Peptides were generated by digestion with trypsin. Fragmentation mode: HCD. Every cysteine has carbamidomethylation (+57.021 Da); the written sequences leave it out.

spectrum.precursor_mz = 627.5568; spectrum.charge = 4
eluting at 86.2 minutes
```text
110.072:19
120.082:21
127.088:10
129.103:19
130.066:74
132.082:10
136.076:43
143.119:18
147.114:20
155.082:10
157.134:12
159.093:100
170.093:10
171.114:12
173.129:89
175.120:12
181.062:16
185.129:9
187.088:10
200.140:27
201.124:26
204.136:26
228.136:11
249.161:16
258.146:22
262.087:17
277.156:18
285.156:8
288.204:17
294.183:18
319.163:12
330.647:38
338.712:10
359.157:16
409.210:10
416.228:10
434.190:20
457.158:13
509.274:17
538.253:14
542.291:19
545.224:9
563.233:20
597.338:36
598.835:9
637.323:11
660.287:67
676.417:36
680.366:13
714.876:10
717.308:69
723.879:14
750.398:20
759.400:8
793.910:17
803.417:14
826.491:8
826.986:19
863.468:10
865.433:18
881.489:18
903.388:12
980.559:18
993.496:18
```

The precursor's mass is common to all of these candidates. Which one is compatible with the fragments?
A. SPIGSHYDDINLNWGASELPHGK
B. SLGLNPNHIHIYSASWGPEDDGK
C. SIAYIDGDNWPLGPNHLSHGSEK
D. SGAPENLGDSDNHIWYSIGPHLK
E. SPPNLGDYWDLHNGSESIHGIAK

Which one? B, SLGLNPNHIHIYSASWGPEDDGK. A count of matched b and y ions gives 3 for A, 17 for B, 2 for C, 1 for D and 2 for E.

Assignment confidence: high
Annotated peaks:
159.09 immonium W
173.13 a2
717.31 y7
660.29 y6
136.08 immonium Y
330.65 y6²⁺
200.14 internal LN-CO
201.12 b2
204.14 y2
258.15 b3
434.19 y4
750.40 b14-H2O²⁺
147.11 y1
563.23 y5
110.07 immonium H
542.29 b10²⁺
129.10 y1-H2O
143.12 internal LG-CO
277.16 internal IY
793.91 b15-H2O²⁺
359.16 y7²⁺
249.16 internal IY-CO
723.88 b13²⁺
680.37 b12²⁺
457.16 internal PEDD
903.39 y8
319.16 y3
171.11 internal LG
228.14 internal LN
127.09 internal GP-CO
714.88 b13-H2O²⁺
155.08 internal GP
545.22 y5-H2O
598.84 b11²⁺
285.16 internal GLN
759.40 b14²⁺